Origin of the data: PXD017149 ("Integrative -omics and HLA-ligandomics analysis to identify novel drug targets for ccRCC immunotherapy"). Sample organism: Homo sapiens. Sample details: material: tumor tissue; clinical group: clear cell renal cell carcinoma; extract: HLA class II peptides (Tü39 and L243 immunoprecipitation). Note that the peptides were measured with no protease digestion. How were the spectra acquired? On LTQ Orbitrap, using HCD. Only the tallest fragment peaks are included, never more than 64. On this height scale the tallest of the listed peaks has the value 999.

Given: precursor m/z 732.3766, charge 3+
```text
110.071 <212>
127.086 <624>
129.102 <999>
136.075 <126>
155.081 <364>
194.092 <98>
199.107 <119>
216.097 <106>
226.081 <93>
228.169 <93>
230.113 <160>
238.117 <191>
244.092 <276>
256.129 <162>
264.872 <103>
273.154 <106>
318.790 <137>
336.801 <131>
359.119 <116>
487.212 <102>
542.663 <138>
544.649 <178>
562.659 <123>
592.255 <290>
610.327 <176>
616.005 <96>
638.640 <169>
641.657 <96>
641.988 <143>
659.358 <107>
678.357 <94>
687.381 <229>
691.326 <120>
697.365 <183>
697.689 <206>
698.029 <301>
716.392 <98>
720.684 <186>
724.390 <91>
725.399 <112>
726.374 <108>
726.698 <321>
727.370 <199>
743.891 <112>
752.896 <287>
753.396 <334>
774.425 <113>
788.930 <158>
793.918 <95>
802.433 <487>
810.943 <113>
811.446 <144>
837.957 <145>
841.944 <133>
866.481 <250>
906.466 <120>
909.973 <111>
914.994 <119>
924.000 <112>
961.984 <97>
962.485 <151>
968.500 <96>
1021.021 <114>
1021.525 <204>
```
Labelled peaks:
592.255	y5
691.326	y6 +V
841.944	y14++
906.466	y15++ +E
1021.021	y17++ +TQ
155.081	b2 +GP
256.129	b3 +T
687.381	b12++
752.896	b13++ +M
802.433	b14++ +V
866.481	b15++ +K
961.984	y16-NH3++
238.117	b3-H2O
743.891	b13-H2O++
793.918	b14-NH3++
914.994	b16-NH3++
127.086	a2
726.374	p-H2O+++
726.698	p-NH3+++
359.119	internal-NED
487.212	internal-KNED
753.396	b13++ M+1
962.485	y16-NH3++ M+1
1021.525	y17++ M+1
ID: GPTQEFKKRTTVMVKNEDS
Probability correct: 90%
Close rivals: nothing close
Elemental formula: C93H155N27O32S | Precursor mass error: +1.3 ppm | Intensity explained: 44% | Bonds covered: 8 of 18 | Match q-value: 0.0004 | Species: Homo sapiens